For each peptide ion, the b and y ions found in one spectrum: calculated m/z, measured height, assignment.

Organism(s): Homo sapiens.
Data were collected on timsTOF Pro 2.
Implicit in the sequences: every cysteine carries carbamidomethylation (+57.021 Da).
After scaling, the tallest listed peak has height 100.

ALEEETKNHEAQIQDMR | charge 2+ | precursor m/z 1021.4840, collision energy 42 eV
1052.501 / 65 b9 | 801.399 / 40 b7 | 662.329 / 100 y5 | 572.256 / 18 b5 | 306.159 / 49 y2

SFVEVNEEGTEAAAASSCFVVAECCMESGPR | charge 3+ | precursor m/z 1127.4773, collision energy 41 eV
1410.072 / 67 y26++ | 1295.518 / 92 y11 | 1125.412 / 54 y9 | 1092.484 / 31 b10 | 996.370 / 56 y8 |
836.339 / 31 y7 | 676.308 / 54 y6 | 648.263 / 36 y11++ | 545.268 / 56 y5 | 329.193 / 100 y3

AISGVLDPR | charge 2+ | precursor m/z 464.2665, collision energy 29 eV
743.405 / 30 y7 | 656.373 / 30 y6 | 599.351 / 14 y5 | 500.283 / 36 y4 | 428.250 / 36 b5 |
387.199 / 58 y3 | 329.182 / 44 b4 | 272.172 / 100 y2 | 272.160 / 60 b3

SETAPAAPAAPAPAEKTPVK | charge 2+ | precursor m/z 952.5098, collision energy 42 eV
1515.853 / 39 y16 | 1347.763 / 18 y14 | 1276.726 / 75 y13 | 1037.599 / 84 y10 | 869.509 / 18 y8 |
796.384 / 61 b9 | 628.294 / 100 b7 | 557.257 / 44 b6 | 486.219 / 18 b5 | 389.167 / 84 b4

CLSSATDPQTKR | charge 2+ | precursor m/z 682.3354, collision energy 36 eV
1203.633 / 28 y11 | 1090.549 / 41 y10 | 1003.517 / 54 y9 | 916.485 / 38 y8 | 845.448 / 75 y7 |
744.400 / 23 y6 | 629.373 / 100 y5 | 519.223 / 28 b5 | 448.186 / 69 b4 | 404.262 / 76 y3 |
361.154 / 84 b3 | 274.122 / 94 b2